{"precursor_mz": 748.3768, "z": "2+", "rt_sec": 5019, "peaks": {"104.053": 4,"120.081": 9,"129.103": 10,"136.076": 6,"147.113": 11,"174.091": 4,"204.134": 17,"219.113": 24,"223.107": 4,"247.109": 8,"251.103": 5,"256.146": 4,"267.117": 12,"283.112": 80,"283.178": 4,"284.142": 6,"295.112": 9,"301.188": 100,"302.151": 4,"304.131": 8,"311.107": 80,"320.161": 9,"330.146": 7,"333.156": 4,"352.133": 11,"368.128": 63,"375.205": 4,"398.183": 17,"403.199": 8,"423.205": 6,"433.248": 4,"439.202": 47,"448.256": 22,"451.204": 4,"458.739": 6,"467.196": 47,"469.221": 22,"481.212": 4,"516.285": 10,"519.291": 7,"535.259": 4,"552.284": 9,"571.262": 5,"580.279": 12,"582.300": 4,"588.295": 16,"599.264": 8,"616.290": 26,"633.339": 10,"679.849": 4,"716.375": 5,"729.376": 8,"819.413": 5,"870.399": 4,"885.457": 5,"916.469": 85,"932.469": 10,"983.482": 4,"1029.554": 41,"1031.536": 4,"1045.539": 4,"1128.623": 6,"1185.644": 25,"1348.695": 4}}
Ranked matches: {"M[+15.9949]YGVLPWNAFPGK": 0.99}
Modifications: oxidation on M1 | Theoretical neutral mass: 1494.7330 Da | Mass error: +4.1 ppm | Cleavages seen: 11 of 12 | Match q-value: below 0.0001 | Species: Mus musculus
Peak annotations:
- 104.05: imm M
- 120.08: imm F
- 129.10: y1-H2O
- 136.08: imm Y
- 147.11: y1
- 204.13: y2
- 219.11: internal AF
- 247.11: b2-CH4SO
- 256.15: internal PW-CO
- 283.11: a2
- 283.18: y3-H2O
- 284.14: internal PW
- 301.19: y3
- 302.15: internal FPG
- 304.13: b3-CH4SO
- 311.11: b2
- 320.16: internal YGV
- 333.16: internal NAF
- 368.13: b3
- 398.18: internal PWN
- 403.20: b4-CH4SO
- 433.25: internal YGVL
- 439.20: a4
- 448.26: y4
- 458.74: y8++
- 467.20: b4
- 469.22: internal PWNA
- 516.29: b5-CH4SO
- 519.29: y5
- 552.28: a5
- 580.28: b5
- 616.29: internal PWNAF
- 633.34: y6
- 716.38: p-CH4SO++
- 819.41: y7
- 916.47: y8
- 1029.55: y9
- 1128.62: y10
- 1185.64: y11

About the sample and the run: Organism(s): Mus musculus. Sample conditions: material: brain tryptic digest; dose: 100 ng peptide injected. Protein digestion was performed with trypsin. Mass spectrometer Q Exactive, fragmentation HCD.